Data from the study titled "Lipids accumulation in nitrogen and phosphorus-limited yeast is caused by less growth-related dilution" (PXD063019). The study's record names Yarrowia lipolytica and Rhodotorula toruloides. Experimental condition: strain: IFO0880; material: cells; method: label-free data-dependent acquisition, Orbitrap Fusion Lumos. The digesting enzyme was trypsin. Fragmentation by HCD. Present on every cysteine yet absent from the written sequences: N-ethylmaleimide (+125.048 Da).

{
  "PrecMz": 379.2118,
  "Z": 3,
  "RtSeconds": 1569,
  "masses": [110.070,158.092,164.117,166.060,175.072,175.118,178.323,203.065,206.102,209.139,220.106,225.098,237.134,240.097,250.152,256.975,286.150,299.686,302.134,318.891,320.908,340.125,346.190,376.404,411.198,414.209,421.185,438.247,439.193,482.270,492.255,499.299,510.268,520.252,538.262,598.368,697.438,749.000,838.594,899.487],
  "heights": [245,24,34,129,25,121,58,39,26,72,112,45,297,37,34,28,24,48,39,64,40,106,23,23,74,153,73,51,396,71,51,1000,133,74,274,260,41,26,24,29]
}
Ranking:
1. VHSDVVLT(-h2o)QR (prob. 85%)
Modified residues: dehydration on T8
Chemical formula: C49H82N16O15
Monoisotopic mass: 1134.6146 Da
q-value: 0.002
Ions assigned: {"y_1": 175.118, "y_4": 499.299, "y_4^2": 250.152, "y_5": 598.368, "y_5^2": 299.686, "y_6": 697.438, "y_8": 899.487, "y_9^3": 346.190, "b_2": 237.134, "b_4": 439.193, "b_5": 538.262, "y_1-NH3": 158.092, "y_2-NH3": 286.150, "y_4-NH3": 482.270, "y_9-NH3^2": 510.268, "b_4-H2O": 421.185, "b_5-H2O": 520.252, "a_2": 209.139, "a_4": 411.198, "int(SD-CO)": 175.072, "int(SD)": 203.065, "int(HS)": 225.098, "int(SDV)": 302.134, "int(HSD)": 340.125, "H immonium": 110.070}